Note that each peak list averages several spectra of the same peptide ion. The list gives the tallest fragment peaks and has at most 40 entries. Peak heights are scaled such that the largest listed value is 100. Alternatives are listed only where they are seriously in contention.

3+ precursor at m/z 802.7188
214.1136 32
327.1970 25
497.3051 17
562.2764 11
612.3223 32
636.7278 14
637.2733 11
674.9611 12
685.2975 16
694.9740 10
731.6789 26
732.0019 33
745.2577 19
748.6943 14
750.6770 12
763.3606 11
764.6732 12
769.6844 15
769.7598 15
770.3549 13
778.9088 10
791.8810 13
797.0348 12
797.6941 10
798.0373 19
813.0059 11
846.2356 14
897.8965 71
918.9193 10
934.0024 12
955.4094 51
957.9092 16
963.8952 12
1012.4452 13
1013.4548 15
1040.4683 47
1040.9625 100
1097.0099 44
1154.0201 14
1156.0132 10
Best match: VNIGLDPTLDREEEEDKYDR (confidence 0.90)
PTMs: none
Elemental formula: C101H160N28O40
Monoisotopic mass: 2405.1347 Da
Residues whose order the peaks leave open: G4-L5, P7-R20
Matched peaks: 897.8965 [y14^2], 955.4094 [y15^2], 1040.4683 [y17^2], 1097.0099 [y18^2], 731.6789 [y18^3], 1154.0201 [y19^2], 769.6844 [y19^3], 214.1136 [b2], 327.1970 [b3], 497.3051 [b5], 612.3223 [b6], 797.0348 [p-NH3^3], 732.0019 [y18^3 iso1], 1040.9625 [y17^2 iso1]

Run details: The sample was taken from Zea mays. Note that fragmentation was by CID.